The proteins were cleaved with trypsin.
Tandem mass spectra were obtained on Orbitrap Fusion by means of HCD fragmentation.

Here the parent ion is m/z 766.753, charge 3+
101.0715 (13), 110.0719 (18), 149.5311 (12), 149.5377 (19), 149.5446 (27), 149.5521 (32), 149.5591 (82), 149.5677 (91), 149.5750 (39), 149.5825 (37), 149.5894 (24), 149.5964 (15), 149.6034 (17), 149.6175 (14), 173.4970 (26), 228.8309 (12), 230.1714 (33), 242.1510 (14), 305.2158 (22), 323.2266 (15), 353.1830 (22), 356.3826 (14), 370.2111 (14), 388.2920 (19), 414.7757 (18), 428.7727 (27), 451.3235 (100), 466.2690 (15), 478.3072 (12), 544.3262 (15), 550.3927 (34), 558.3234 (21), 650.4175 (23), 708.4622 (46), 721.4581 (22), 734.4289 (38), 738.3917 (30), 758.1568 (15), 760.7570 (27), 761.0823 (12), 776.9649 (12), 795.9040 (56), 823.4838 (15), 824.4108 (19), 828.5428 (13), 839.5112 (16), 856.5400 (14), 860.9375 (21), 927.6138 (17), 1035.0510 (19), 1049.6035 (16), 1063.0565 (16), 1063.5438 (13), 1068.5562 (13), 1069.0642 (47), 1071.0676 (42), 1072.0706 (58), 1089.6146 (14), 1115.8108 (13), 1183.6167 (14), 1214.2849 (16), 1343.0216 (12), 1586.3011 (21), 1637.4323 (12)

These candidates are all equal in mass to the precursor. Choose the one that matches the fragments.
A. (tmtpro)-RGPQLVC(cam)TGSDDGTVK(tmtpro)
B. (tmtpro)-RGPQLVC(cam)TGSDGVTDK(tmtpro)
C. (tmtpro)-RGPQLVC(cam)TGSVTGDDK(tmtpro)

Candidate A: (tmtpro)-RGPQLVC(cam)TGSDDGTVK(tmtpro). The b and y ion matches total 12 for A, 8 for B and 7 for C.

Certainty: very high
Peak assignments: [(101.0715, "Q immonium"), (305.2158, "intact tag"), (428.7727, "b(5)++"), (451.3235, "y(1)+"), (478.3072, "b(6)++"), (550.3927, "y(2)+"), (558.3234, "b(7)++"), (708.4622, "y(4)+"), (738.3917, "b(11)++"), (760.7570, "parent-H2O+++"), (761.0823, "parent-NH3+++"), (795.9040, "b(12)++"), (823.4838, "y(5)+"), (824.4108, "b(13)++"), (828.5428, "a(5)+"), (839.5112, "b(5)-NH3+"), (856.5400, "b(5)+"), (1183.6167, "y(9)+")]